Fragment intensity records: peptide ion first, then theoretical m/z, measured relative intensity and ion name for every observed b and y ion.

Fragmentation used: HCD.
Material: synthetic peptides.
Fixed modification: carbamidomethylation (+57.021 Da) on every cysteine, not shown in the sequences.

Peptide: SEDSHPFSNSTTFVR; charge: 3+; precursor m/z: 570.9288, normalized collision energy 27
175.119 (int. 7) = y1 | 217.082 (int. 51) = b2 | 261.655 (int. 6) = y4++ | 274.187 (int. 7) = y2 | 312.179 (int. 4) = y5++
332.109 (int. 6) = b3 | 400.664 (int. 2) = b7++ | 421.256 (int. 30) = y3 | 444.180 (int. 3) = b8++ | 501.202 (int. 6) = b9++
522.303 (int. 70) = y4 | 544.718 (int. 10) = b10++ | 556.200 (int. 12) = b5 | 578.293 (int. 15) = y10++ | 623.351 (int. 39) = y5
646.823 (int. 8) = y11++ | 653.253 (int. 2) = b6 | 690.339 (int. 11) = y12++ | 710.383 (int. 23) = y6 | 747.852 (int. 100) = y13++
800.321 (int. 6) = b7 | 812.374 (int. 10) = y14++ | 824.426 (int. 7) = y7 | 887.353 (int. 6) = b8 | 911.458 (int. 7) = y8
1001.396 (int. 10) = b9 | 1058.526 (int. 2) = y9 | 1088.428 (int. 5) = b10 | 1155.579 (int. 19) = y10

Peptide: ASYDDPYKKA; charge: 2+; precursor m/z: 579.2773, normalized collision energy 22
159.076 (int. 21) = b2 | 218.150 (int. 34) = y2 | 322.140 (int. 5) = b3 | 346.245 (int. 8) = y3 | 418.711 (int. 2) = y7++
437.167 (int. 27) = b4 | 500.243 (int. 92) = y8++ | 534.753 (int. 48) = b9++ | 543.759 (int. 80) = y9++ | 552.194 (int. 64) = b5
606.361 (int. 100) = y5 | 721.388 (int. 37) = y6 | 812.310 (int. 11) = b7 | 836.415 (int. 40) = y7 | 940.405 (int. 31) = b8
999.478 (int. 31) = y8

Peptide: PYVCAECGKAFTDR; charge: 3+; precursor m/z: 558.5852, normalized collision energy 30
175.119 (int. 17) = y1 | 261.123 (int. 46) = b2 | 290.146 (int. 2) = y2 | 360.192 (int. 11) = b3 | 369.201 (int. 2) = y6++
391.194 (int. 7) = y3 | 477.727 (int. 12) = y8++ | 520.222 (int. 4) = b4 | 538.262 (int. 15) = y4 | 542.248 (int. 7) = y9++
568.747 (int. 2) = b10++ | 577.767 (int. 17) = y10++ | 591.260 (int. 3) = b5 | 609.299 (int. 32) = y5 | 657.782 (int. 92) = y11++
707.316 (int. 100) = y12++ | 720.302 (int. 5) = b6 | 737.394 (int. 5) = y6 | 750.318 (int. 2) = b13++ | 788.848 (int. 56) = y13++
794.416 (int. 16) = y7 | 937.354 (int. 2) = b8 | 954.446 (int. 14) = y8 | 1065.449 (int. 1) = b9 | 1083.489 (int. 10) = y9
1154.526 (int. 13) = y10 | 1314.557 (int. 5) = y11

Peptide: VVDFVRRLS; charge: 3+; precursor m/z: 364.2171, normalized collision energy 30
106.050 (int. 2) = y1 | 199.144 (int. 2) = b2 | 315.706 (int. 1) = y5++ | 375.235 (int. 2) = y3 | 389.240 (int. 55) = y6++
446.754 (int. 64) = y7++ | 496.288 (int. 100) = y8++ | 531.336 (int. 4) = y4 | 630.405 (int. 4) = y5

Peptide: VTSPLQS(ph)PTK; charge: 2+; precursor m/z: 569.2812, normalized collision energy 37
147.113 (int. 58) = y1 | 201.123 (int. 70) = b2 | 248.160 (int. 16) = y2 | 345.213 (int. 89) = y3 | 425.707 (int. 94) = y7++
469.223 (int. 10) = y8++ | 512.212 (int. 26) = y4 | 640.270 (int. 16) = y5 | 753.354 (int. 35) = y6 | 850.407 (int. 100) = y7
937.439 (int. 45) = y8 | 1038.487 (int. 19) = y9

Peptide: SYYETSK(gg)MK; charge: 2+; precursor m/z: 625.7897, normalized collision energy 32
147.113 (int. 7) = y1 | 251.103 (int. 41) = b2 | 278.153 (int. 8) = y2 | 414.166 (int. 10) = b3 | 500.742 (int. 5) = y7++
520.291 (int. 13) = y3 | 607.323 (int. 29) = y4 | 708.371 (int. 74) = y5 | 837.413 (int. 67) = y6 | 1000.477 (int. 100) = y7

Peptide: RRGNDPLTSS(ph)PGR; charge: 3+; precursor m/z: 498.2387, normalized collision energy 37
157.108 (int. 1) = b2++ | 175.119 (int. 10) = y1 | 242.641 (int. 6) = b4++ | 300.154 (int. 100) = b5++ | 329.193 (int. 19) = y3
348.680 (int. 2) = b6++ | 405.222 (int. 2) = b7++ | 455.746 (int. 1) = b8++ | 484.274 (int. 2) = b4 | 599.301 (int. 4) = b5
894.408 (int. 2) = y8